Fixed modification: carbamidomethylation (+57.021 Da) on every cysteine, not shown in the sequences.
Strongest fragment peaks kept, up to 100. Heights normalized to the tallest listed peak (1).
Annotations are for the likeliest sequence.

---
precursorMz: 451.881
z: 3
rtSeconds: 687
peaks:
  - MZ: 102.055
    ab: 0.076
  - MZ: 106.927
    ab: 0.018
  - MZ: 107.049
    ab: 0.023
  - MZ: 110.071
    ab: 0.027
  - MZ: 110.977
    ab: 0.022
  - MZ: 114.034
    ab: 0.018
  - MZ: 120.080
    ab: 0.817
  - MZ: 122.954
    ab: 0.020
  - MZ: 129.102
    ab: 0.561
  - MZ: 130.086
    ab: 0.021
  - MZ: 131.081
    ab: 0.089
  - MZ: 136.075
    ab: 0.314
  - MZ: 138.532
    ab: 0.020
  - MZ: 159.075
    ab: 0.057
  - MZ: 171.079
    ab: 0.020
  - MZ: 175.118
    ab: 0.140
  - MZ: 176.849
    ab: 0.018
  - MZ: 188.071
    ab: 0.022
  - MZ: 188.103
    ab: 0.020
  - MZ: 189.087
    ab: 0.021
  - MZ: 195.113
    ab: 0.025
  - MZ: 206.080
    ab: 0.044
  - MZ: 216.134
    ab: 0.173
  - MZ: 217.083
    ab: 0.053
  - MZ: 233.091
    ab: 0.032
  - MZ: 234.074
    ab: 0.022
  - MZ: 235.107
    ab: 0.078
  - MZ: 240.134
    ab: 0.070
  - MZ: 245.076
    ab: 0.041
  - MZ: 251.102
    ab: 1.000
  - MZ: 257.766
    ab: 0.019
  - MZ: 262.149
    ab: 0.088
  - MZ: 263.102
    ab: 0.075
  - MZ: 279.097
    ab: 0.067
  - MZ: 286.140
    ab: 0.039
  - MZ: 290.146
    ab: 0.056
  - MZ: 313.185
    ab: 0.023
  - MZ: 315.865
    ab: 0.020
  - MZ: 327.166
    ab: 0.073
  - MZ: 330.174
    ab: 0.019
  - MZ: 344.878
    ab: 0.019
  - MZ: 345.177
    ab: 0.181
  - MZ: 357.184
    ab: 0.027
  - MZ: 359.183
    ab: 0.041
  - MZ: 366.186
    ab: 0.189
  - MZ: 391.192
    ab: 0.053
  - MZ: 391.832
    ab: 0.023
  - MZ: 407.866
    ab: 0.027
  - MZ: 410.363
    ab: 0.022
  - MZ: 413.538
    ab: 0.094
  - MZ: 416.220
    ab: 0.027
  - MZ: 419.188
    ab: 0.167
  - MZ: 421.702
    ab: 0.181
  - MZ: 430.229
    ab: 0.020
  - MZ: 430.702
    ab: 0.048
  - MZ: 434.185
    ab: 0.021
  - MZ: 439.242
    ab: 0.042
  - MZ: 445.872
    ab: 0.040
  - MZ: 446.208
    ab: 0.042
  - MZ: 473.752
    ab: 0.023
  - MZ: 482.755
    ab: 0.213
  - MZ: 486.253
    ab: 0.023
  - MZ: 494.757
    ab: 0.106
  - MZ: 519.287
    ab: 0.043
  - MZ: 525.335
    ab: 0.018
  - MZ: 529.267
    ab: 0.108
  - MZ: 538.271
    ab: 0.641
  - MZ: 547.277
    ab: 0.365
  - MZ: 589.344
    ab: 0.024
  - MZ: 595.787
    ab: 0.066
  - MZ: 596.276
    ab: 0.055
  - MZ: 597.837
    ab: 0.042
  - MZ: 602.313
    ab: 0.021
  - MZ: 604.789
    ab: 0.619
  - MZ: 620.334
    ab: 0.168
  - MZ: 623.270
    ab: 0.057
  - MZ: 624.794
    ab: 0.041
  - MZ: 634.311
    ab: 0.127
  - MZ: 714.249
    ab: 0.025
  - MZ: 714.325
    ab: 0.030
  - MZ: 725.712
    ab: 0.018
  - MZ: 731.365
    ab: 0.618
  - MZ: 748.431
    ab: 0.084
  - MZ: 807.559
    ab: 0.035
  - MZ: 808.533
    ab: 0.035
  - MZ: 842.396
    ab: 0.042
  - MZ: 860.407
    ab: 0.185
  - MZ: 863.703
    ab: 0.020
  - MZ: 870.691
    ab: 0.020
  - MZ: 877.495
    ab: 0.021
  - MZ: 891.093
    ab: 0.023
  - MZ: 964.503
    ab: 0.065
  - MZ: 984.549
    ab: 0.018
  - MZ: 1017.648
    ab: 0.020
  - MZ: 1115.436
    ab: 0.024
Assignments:
y1	175.118
y2	290.146
y3	419.188
y4	547.277
y5	634.311
y6	731.365
y6^2	366.186
y7	860.407
y7^2	430.702
y8^2	494.757
y8^3	330.174
y9^2	538.271
y9^3	359.183
y10^3	413.538
b2	279.097
b5	623.270
y4-H2O	529.267
y6-H2O^2	357.184
y7-H2O	842.396
y7-H2O^2	421.702
a2	251.102
precursor-H2O^3	445.872
precursor-NH3^3	446.208
int SK	216.134
int ED-CO	217.083
int ED	245.076
int PSK	313.185
int SKE-H2O	327.166
int SKE	345.177
E immonium	102.055
Y immonium	136.075
Proposed sequence: DYSKEPSKEDR, confident
Theoretical neutral mass: 1352.6208 Da; Intensity explained: 55%; Bonds covered: 10 of 10; Source protein: Chromodomain-helicase-DNA-binding protein 1-like (CHD1L, Q86WJ1); Residues: 579-589; Neutral mass: 1352.621 Da
Apparently also in the isolation window: FDESEKTKESR [z=3] - y2 262.149, b2 263.102, y3 391.192, y4 519.287, y5 620.334, y6 748.431, y8 964.503

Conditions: Source organism: Homo sapiens. Proteins were cut into peptides with trypsin. Fragmentation mode: HCD.